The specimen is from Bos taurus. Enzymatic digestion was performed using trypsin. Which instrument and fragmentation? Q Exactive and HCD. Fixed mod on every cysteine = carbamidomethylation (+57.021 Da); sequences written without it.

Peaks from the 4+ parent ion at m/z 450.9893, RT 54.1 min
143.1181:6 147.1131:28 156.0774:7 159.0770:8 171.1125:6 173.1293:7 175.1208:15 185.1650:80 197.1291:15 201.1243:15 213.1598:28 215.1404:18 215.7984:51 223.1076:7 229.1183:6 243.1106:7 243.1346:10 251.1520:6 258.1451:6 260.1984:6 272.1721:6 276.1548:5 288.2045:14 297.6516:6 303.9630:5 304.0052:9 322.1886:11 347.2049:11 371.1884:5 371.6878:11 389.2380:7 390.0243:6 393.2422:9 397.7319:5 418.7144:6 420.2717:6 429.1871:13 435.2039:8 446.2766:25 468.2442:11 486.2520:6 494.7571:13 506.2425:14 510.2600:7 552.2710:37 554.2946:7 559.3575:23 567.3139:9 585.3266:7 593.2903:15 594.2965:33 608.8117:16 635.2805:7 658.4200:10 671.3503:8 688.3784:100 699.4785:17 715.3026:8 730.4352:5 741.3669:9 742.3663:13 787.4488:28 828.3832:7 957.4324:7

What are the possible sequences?
EKLDVLDQERADLEK
Confidence in the match: high, 99%

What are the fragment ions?
552.27 (y9^2), 147.11 (y1), 608.81 (y10^2), 494.76 (y8^2), 468.24 (b4-H2O), 567.31 (b5-H2O), 585.33 (b5), 389.24 (y3), 258.15 (b2), 486.25 (b4), 276.15 (y2)

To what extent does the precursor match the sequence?
Theoretical m/z 450.9889; mass error +0.9 ppm.